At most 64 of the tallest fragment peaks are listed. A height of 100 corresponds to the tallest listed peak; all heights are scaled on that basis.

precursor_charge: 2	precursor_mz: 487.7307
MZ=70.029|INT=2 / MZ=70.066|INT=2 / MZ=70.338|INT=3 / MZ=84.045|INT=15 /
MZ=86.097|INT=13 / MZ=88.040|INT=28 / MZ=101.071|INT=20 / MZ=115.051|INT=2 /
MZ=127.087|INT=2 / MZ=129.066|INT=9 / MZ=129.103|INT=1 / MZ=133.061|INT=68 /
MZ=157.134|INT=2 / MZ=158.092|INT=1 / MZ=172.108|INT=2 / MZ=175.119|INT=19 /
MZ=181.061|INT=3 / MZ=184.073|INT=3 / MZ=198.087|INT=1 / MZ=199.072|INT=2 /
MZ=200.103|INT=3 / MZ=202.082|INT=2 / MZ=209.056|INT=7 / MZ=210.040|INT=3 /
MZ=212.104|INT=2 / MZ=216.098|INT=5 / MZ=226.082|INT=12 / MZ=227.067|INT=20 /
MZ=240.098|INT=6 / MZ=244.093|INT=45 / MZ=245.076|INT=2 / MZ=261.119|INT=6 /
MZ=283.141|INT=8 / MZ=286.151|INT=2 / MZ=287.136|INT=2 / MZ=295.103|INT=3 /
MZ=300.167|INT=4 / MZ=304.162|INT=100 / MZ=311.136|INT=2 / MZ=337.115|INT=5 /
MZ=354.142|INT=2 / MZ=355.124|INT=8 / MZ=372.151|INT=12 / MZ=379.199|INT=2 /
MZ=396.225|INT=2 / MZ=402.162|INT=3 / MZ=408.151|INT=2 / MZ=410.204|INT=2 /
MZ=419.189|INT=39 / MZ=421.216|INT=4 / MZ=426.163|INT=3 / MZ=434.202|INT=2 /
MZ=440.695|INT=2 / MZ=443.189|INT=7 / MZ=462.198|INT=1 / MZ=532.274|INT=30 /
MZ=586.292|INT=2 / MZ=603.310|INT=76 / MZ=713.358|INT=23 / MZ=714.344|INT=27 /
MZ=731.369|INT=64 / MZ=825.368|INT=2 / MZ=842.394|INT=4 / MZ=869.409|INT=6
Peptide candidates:
- DQQAIDER (prob. 99%)
Mods: none; Chemical formula: C38H63N13O17; Theoretical neutral mass: 973.4465 Da; Precursor mass error: +0.4 ppm; Bonds covered: 6 of 7; Source protein: UPF0304 protein HWQ14_12060 (HWQ14_12060, A0A7H8UEU1); Taxon: Enterobacter cloacae
Fragment ions:
E-H2O immonium 84.045
L/I immonium 86.097
a1 88.040
Q immonium 101.071
y1-NH3 158.092
int(QA-CO) 172.108
y1 175.119
int(QA) 200.103
a2 216.098
b2-H2O 226.082
b2-NH3 227.067
b2 244.093
int(DE) 245.076
y2-H2O 286.151
y2-NH3 287.136
y2 304.162
b3-H2O 354.142
b3-NH3 355.124
b3 372.151
y3-NH3 402.162
y3 419.189
y7-H2O++ 421.216
b4-NH3 426.163
b4 443.189
y4 532.274
y5 603.310
y6-H2O 713.358
y6-NH3 714.344
y6 731.369
y7-NH3 842.394

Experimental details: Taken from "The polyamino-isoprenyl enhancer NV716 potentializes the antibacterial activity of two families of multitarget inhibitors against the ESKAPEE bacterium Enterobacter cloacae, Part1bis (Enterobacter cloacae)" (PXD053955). Sample species: Enterobacter cloacae. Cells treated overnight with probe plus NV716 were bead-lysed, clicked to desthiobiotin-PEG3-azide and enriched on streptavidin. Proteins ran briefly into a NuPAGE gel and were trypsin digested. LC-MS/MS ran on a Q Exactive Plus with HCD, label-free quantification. Conditions of this sample: strain: ATCC 23355; material: cell lysate; extract: streptavidin enrichment of click-labelled proteins. Digestion of the proteins employed trypsin. What were the spectra measured on? Q Exactive Plus. Note that fragments of known charge are reported as if singly charged.